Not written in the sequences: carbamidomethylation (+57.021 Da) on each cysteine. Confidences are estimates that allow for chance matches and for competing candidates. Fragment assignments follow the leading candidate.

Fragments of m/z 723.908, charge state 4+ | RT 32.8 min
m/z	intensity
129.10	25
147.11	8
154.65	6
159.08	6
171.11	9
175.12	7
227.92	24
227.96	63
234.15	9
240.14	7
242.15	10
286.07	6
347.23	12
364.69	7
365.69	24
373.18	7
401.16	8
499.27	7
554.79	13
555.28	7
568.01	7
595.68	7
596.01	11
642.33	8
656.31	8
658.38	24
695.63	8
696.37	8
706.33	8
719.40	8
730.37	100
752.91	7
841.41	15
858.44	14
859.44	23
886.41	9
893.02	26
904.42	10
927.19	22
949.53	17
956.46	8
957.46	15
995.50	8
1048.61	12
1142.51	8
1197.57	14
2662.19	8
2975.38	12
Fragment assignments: 147.11: y1 | 234.15: y2 | 347.23: y3 | 658.38: y6 | 949.53: y8 | 1048.61: y9 | 893.02: y17^2 | 595.68: y17^3 | 927.19: y26^3 | 171.11: b2 | 554.79: b10^2 | 752.91: b15^2 | 129.10: y1-H2O | 240.14: b3-H2O | 719.40: p-H2O^4 | 596.01: y17^3 iso1
Interpretation: IGSTENLKHQPGGGKVQIVYKPVDLSK [good, 90%]
Modified residues: none; Formula: C129H214N36O39; Monoisotopic mass: 2891.5869 Da; Matched intensity: 31%; Bonds covered: 10 of 26; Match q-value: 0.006; Protein match: Isoform Tau-B of Microtubule-associated protein tau (Mapt, P10637-3); Measured neutral mass: 2891.603 Da

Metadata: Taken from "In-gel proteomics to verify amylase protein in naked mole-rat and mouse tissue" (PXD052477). The study's record names Mus musculus and Heterocephalus glaber. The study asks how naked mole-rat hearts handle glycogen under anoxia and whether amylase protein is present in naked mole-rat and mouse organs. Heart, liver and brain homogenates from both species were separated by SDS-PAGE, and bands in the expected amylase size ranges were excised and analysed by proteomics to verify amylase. Conditions of this sample: extract: in-gel tryptic digest. Peptides were generated by digestion with trypsin. Fragmentation by HCD; spectra measured on Orbitrap Exploris 480.